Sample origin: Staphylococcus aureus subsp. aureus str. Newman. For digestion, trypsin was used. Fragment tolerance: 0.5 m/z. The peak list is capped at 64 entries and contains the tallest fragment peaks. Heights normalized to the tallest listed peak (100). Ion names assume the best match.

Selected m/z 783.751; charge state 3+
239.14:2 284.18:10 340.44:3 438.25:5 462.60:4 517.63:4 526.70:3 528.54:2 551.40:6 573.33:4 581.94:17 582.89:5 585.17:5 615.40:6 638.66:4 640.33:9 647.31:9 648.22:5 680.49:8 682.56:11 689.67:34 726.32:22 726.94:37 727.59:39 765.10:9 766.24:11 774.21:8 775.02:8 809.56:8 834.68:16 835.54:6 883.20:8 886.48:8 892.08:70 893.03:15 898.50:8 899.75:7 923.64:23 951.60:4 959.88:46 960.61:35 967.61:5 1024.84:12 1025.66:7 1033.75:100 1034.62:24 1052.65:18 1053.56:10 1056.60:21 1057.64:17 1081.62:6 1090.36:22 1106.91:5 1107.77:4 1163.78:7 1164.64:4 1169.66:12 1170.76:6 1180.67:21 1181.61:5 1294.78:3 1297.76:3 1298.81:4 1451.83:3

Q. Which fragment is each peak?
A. 438.25 = y3 | 551.40 = y4 | 680.49 = y5 | 809.56 = y6 | 923.64 = y7 | 1052.65 = y8 | 1180.67 = y9 | 647.31 = y10++ | 1451.83 = y12 | 726.32 = y12++ | 834.68 = y14++ | 892.08 = y15++ | 959.88 = y16++ | 1033.75 = y17++ | 689.67 = y17+++ | 1090.36 = y18++ | 765.10 = y19+++ | 682.56 = b6 | 898.50 = b8 | 1056.60 = b10 | 1169.66 = b11 | 1297.76 = b12 | 883.20 = y15-H2O++ | 967.61 = b9-H2O | 284.18 = b3 or b5++ | 640.33 = b12-H2O++ or y16+++ | 1053.56 = y8 13C | 1057.64 = b10 13C | 1170.76 = b11 13C | 1181.61 = y9 13C

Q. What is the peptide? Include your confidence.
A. GIIFK[+8.0142]DTDSALQENEELFK[+8.0142]K[+8.0142] - 0.99